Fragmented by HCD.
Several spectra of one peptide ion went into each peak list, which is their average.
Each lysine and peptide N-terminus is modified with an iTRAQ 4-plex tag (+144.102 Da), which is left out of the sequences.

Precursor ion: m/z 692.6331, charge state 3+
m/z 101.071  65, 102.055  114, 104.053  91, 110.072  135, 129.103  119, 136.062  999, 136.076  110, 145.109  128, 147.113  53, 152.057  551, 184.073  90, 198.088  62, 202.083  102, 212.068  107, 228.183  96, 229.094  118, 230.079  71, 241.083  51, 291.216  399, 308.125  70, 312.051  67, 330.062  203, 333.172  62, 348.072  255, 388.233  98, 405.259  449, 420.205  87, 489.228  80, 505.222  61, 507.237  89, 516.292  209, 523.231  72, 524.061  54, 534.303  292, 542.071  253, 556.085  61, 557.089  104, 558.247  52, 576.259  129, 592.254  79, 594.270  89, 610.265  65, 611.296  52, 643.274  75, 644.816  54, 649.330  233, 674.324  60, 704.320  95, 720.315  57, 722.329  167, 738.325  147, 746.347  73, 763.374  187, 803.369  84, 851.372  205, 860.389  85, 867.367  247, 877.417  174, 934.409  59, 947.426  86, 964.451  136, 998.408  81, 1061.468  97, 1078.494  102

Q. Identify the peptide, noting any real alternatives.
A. GMSSSQEM[Oxidation]NSNNDENK (prob. 98%)

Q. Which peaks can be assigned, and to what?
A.
| m/z | ion |
|---|---|
| 101.071 | Imm-Q |
| 102.055 | Imm-E |
| 104.053 | Imm-M |
| 145.109 | whole tag |
| 184.073 | internal NS-18 |
| 202.083 | internal NS |
| 229.094 | internal NN |
| 230.079 | internal ND |
| 291.216 | y1 |
| 333.172 | b2 |
| 388.233 | y2-17 |
| 405.259 | y2 |
| 420.205 | b3 |
| 489.228 | b4-18 |
| 507.237 | b4 |
| 516.292 | y3-18 |
| 534.303 | y3 |
| 576.259 | b5-18 |
| 594.270 | b5 |
| 649.330 | y4 |
| 704.320 | b6-18 |
| 722.329 | b6 |
| 746.347 | y5-17 |
| 763.374 | y5 |
| 851.372 | b7 |
| 860.389 | y6-17 |
| 877.417 | y6 |
| 934.409 | b8-64 |
| 947.426 | y7-17 |
| 964.451 | y7 |
| 998.408 | b8 |
| 1061.468 | y8-17 |
| 1078.494 | y8 |